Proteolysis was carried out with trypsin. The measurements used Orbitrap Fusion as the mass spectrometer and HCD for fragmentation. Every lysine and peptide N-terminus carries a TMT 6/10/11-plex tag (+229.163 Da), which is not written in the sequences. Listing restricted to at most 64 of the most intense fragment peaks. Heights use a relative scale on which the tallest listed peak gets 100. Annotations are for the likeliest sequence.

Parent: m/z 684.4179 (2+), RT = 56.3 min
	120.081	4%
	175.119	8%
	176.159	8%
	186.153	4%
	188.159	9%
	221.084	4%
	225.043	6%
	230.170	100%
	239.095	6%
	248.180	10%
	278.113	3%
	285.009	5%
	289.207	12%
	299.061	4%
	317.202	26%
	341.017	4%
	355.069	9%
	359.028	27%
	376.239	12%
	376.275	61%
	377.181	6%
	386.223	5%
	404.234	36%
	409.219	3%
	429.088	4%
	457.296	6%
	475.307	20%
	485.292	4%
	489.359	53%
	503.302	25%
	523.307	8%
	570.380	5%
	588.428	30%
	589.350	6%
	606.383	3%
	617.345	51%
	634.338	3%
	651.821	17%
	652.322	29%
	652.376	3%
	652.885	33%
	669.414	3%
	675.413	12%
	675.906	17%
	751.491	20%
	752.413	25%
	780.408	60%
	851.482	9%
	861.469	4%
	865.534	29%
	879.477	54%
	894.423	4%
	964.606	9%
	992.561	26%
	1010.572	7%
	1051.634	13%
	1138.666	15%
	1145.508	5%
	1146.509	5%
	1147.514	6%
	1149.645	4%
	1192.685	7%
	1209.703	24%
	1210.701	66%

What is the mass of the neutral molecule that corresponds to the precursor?
1366.821 Da [(m/z − 1.00728) × 2].

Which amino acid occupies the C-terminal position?
That is lysine (K).

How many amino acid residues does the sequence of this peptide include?
The peptide is 8 residues long.

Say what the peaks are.
230.17 -> intact tag, 278.11 -> int. NY, 289.21 -> a1, 317.20 -> b1, 376.24 -> a2, 376.28 -> y1, 377.18 -> int. VNY, 386.22 -> b2-H2O, 404.23 -> b2, 475.31 -> a3, 485.29 -> b3-H2O, 489.36 -> y2, 503.30 -> b3, 588.43 -> y3, 589.35 -> a4, 617.35 -> b4, 675.41 -> parent-H2O++, 675.91 -> parent-NH3++, 751.49 -> y4, 752.41 -> a5, 780.41 -> b5, 851.48 -> a6, 861.47 -> b6-H2O, 865.53 -> y5, 879.48 -> b6, 964.61 -> y6, 992.56 -> b7, 1051.63 -> y7

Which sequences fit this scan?
SSVNYVLK (almost certain)

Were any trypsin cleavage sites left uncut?
There are none.

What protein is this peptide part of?
Probable cytochrome P450 6w1 (Cyp6w1, Q9V9L1), residues 249 to 256.

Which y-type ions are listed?
y1, y2, y3, y4, y5, y6 and y7.